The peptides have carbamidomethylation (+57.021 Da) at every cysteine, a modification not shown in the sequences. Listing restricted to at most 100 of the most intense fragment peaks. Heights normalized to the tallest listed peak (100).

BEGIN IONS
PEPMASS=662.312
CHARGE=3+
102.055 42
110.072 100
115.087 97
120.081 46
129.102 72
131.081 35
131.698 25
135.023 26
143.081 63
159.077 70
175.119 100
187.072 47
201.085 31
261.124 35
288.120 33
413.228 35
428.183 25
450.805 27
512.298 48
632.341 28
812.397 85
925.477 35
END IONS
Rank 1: AATGEEVSAEDLGGADVHTR
Conf.: probable
Mods: none; Chemical formula: C80H129N25O34; Monoisotopic mass: 1983.9134 Da; Cleavages seen: 6 of 19; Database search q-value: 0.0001; Order not shown by the fragments: T3-D11, G13-D16, H18-T19
Identified fragments: y1 175.12 | y3 413.23 | y4 512.30 | y8 812.40 | y9 925.48 | b2 143.08 | a2 115.09 | TG-28 internal 131.08 | TG internal 159.08 | GE internal 187.07 | AE internal 201.09 | TGE internal 288.12 | imm(E) 102.06 | imm(H) 110.07

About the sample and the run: Sample species: Cupriavidus necator H16. Biotinylated promoter DNA on streptavidin magnetic beads pulled down proteins from French-press lysates. Eluates were separated by SDS-PAGE, then in-gel reduced, alkylated and trypsin-digested, and desalted on C18 StageTips. Analysis used a 50 cm C18 nanoLC column on a Q Exactive HF, DDA top10 HCD. Conditions of this sample: strain: Re2058/pCB113 (derived from H16); material: promoter pull-down eluate from crude protein extract; medium: mineral salts medium with canola oil and urea; treatment: promoter DNA pull-down. The sample was digested using trypsin. Measurements were performed with Q Exactive HF as the instrument. Processing: isotope clusters collapsed and converted to charge 1; other peaks left as measured.